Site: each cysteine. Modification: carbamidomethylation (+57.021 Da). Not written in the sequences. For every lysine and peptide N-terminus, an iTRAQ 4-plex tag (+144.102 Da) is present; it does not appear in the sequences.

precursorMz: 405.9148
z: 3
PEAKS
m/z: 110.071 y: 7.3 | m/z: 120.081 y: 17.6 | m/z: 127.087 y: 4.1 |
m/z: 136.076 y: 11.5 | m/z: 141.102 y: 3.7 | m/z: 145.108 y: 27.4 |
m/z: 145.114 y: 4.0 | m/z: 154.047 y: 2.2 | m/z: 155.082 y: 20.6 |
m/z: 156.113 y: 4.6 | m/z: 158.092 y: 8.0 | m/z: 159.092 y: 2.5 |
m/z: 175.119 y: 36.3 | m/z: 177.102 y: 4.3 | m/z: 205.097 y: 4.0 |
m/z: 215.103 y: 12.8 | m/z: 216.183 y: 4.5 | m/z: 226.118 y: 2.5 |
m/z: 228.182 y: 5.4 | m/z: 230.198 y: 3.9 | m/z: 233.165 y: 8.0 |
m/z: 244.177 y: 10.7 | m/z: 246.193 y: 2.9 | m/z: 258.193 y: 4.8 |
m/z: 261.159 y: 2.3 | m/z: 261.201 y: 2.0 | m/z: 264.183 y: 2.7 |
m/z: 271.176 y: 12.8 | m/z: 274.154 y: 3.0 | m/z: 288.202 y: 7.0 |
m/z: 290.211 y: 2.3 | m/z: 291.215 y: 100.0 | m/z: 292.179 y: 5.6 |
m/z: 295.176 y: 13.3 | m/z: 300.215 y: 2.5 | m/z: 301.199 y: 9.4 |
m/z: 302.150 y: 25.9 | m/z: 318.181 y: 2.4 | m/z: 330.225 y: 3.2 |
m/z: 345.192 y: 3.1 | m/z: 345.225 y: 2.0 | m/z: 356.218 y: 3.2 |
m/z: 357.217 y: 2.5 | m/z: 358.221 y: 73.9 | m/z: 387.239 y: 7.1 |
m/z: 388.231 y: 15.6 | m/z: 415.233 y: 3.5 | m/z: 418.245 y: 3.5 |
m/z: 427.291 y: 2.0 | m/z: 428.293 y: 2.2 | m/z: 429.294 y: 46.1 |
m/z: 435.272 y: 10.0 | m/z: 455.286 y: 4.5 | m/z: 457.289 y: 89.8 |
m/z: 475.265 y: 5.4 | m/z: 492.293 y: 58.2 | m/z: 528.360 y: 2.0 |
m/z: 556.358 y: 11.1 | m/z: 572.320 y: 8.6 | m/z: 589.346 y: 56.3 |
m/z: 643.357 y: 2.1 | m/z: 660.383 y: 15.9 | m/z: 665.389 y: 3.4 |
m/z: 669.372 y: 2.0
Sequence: VNVVAPGFIR
Reliability: 99%
Elemental formula: C54[13C]3H94N15[15N]O13
Precursor error: -2.6 ppm
Bonds covered: 9 of 9
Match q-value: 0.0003
Organism: Mus musculus
Ions assigned:
Imm-F	120.081
int PG-CO	127.087
cleaved tag	145.108
int PG	155.082
y1-NH3	158.092
y1	175.119
int GF-CO	177.102
int GF	205.097
a1	216.183
int APG	226.118
int FI-CO	233.165
b1	244.177
int FI	261.159
y2-NH3	271.176
y2	288.202
y5²⁺	295.176
int PGF	302.150
int GFI	318.181
a2	330.225
b2	358.221
int PGFI	415.233
y3-NH3	418.245
a3	429.294
y3	435.272
b3	457.289
y4-NH3	475.265
y4	492.293
a4	528.360
b4	556.358
y5-NH3	572.320
y5	589.346
y6-NH3	643.357
y6	660.383

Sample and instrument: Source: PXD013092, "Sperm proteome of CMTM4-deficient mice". Sample origin: Mus musculus. Recorded for this sample: material: sperm; itraq mix: Cmtm4 knockout and wild type. Proteins were subjected to digestion with trypsin. The spectra were recorded on Q Exactive.